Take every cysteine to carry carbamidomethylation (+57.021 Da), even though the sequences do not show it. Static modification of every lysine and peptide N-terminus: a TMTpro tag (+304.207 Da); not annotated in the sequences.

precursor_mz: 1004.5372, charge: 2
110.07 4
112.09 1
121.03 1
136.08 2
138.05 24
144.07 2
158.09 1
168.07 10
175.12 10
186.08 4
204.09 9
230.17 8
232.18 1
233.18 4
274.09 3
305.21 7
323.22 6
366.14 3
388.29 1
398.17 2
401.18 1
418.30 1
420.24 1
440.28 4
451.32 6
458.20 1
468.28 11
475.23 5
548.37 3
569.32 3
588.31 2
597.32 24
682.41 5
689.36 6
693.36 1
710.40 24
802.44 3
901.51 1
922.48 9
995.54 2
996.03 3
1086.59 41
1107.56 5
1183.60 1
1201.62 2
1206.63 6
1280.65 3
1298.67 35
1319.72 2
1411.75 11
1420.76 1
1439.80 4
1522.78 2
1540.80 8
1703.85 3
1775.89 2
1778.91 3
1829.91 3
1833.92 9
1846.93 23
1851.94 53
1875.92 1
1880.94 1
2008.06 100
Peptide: YELPDGQVITIGNER
How sure: high, 99%
Runners-up: none in contention
Mods: only the fixed ones | Molecular formula: C82[13C]7H143N21[15N]2O29 | Calculated mass: 2007.0598 Da | Error: +0.0 ppm | Explained intensity: 64% | Bonds covered: 11 of 14 | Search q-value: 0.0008 | Measured neutral mass: 2007.060 Da | Specificity: one end was not made by the enzyme
Fragment ions:
110.07 4 <?>
112.09 1 <immonium R-NH3>
121.03 1 <?>
136.08 2 <immonium Y>
138.05 24 <?>
144.07 2 <?>
158.09 1 <y1-NH3>
168.07 10 <?>
175.12 10 <y1>
186.08 4 <?>
204.09 9 <?>
230.17 8 <?>
232.18 1 <?>
233.18 4 <?>
274.09 3 <?>
305.21 7 <tag ion>
323.22 6 <?>
366.14 3 <?>
388.29 1 <?>
398.17 2 <int(PDGQ)>
401.18 1 <y3-NH3>
418.30 1 <?>
420.24 1 <?>
440.28 4 <a1>
451.32 6 <?>
458.20 1 <y4-NH3>
468.28 11 <b1>
475.23 5 <y4>
548.37 3 <?>
569.32 3 <a2>
588.31 2 <y5>
597.32 24 <b2>
682.41 5 <a3>
689.36 6 <y6>
693.36 1 <?>
710.40 24 <b3>
802.44 3 <y7>
901.51 1 <y8>
922.48 9 <b5>
995.54 2 <p-H2O++>
996.03 3 <p-NH3++>
1086.59 41 <y10>
1107.56 5 <b7>
1183.60 1 <y11-H2O>
1201.62 2 <y11>
1206.63 6 <b8>
1280.65 3 <y12-H2O>
1298.67 35 <y12>
1319.72 2 <b9>
1411.75 11 <y13>
1420.76 1 <b10>
1439.80 4 <?>
1522.78 2 <y14-H2O>
1540.80 8 <y14>
1703.85 3 <?>
1775.89 2 <?>
1778.91 3 <?>
1829.91 3 <?>
1833.92 9 <?>
1846.93 23 <?>
1851.94 53 <?>
1875.92 1 <?>
1880.94 1 <?>
2008.06 100 <p>

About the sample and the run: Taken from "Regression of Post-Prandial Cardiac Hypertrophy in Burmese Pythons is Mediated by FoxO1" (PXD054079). Organism(s): Python bivittatus. Conditions of this sample: material: heart ventricle tissue; mixed: pooled feeding timepoints (TMT multiplex). Enzyme used for proteolysis: trypsin. MS instrument: Q Exactive HF-X. Where isotope peaks gave a fragment's charge, it was converted to its singly charged m/z.